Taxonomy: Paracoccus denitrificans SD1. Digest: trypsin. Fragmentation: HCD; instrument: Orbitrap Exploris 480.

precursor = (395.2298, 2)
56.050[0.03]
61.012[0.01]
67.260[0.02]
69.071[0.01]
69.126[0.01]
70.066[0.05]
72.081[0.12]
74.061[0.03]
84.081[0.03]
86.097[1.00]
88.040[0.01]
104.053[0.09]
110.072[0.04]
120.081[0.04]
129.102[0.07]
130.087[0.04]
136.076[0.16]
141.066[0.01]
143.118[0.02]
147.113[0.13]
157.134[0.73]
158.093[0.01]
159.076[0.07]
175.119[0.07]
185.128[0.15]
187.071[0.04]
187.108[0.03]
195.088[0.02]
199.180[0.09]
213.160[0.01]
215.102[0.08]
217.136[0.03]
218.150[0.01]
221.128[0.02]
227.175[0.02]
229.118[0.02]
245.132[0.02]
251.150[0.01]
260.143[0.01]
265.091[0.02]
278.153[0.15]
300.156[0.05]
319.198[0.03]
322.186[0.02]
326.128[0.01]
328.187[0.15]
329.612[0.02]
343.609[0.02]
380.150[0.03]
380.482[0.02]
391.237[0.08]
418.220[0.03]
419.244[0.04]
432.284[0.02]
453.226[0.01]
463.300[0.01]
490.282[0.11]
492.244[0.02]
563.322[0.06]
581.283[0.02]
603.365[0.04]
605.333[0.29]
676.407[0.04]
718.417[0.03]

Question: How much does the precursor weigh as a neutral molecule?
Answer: 788.445 Da, from (m/z − 1.00728) × 2.

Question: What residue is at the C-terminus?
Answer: Lysine, symbol K.

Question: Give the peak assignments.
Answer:
y1	147.113
y2	278.153
y3	391.237
y5	605.333
y6	718.417
b2	185.128
b3	300.156
y1-H2O	129.102
y1-NH3	130.087
y2-H2O	260.143
a2	157.134
internal DV-CO	187.108
internal VL	213.160
internal DV	215.102
internal LM-CO	217.136
internal LD	229.118
internal LM	245.132
internal LDV	328.187
Imm-V	72.081
Imm-K-NH3	84.081
Imm-L/I	86.097
Imm-D	88.040
Imm-M	104.053

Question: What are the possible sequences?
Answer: ALDVLMK (near certain)

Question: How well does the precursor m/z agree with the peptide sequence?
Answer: The calculated value is m/z 395.2306, and the resulting error is -2.0 ppm.

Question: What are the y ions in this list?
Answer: y1, y2, y3, y5 and y6.

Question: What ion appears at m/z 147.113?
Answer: Ion: y1. m/z: 147.113. Corresponds to the last residue (K), charge 1+.

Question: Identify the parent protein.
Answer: Sarcosine oxidase, gamma subunit (Pden_0516, A1AZD4), residues 104 to 110.